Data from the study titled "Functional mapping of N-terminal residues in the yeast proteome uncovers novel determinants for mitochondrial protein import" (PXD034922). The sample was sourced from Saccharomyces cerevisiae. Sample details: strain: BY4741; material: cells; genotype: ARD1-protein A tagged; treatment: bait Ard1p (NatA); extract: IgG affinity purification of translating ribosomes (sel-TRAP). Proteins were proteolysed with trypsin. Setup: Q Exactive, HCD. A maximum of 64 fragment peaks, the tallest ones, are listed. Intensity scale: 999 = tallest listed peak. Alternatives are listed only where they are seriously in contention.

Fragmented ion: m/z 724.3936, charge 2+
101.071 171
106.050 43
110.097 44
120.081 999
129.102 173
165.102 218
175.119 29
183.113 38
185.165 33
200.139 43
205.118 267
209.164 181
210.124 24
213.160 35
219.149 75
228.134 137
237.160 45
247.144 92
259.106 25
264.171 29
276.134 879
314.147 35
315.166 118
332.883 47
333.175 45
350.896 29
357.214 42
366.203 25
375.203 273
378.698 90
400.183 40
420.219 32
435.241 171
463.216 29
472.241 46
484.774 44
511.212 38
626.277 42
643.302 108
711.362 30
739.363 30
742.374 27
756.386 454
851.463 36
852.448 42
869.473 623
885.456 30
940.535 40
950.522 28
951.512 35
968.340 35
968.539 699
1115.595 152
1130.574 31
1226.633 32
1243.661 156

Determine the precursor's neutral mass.
M = (m/z − 1.00728) × 2 = 1446.773 Da.

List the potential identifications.
1) KVEDGNILVFQVS - 0.99

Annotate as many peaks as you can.
120.081 -> immonium F, 276.134 -> internal FQ, 968.539 -> b9, 869.473 -> b8, 756.386 -> b7, 375.203 -> internal VFQ, 205.118 -> y2, 101.071 -> immonium Q, 435.241 -> b8²⁺, 1243.661 -> b11, 1115.595 -> b10, 228.134 -> internal NI, 315.166 -> y3-H2O, 643.302 -> b6, 247.144 -> internal VF, 378.698 -> b7²⁺, 219.149 -> internal VF-CO, 472.241 -> b4, 333.175 -> y3, 484.774 -> b9²⁺, 106.050 -> y1, 200.139 -> internal NI-CO, 626.277 -> b6-NH3, 852.448 -> b8-NH3, 357.214 -> b3, 400.183 -> internal DGNI, 851.463 -> b8-H2O, 951.512 -> b9-NH3, 213.160 -> internal LV, 185.165 -> internal LV-CO, 1226.633 -> b11-NH3, 739.363 -> b7-NH3, 463.216 -> y4-NH3, 950.522 -> b9-H2O

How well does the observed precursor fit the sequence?
The m/z calculates to 724.3932, so the error is +0.6 ppm.

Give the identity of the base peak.
The peak at m/z 120.081 is assigned to immonium F, which represents the immonium ion of phenylalanine.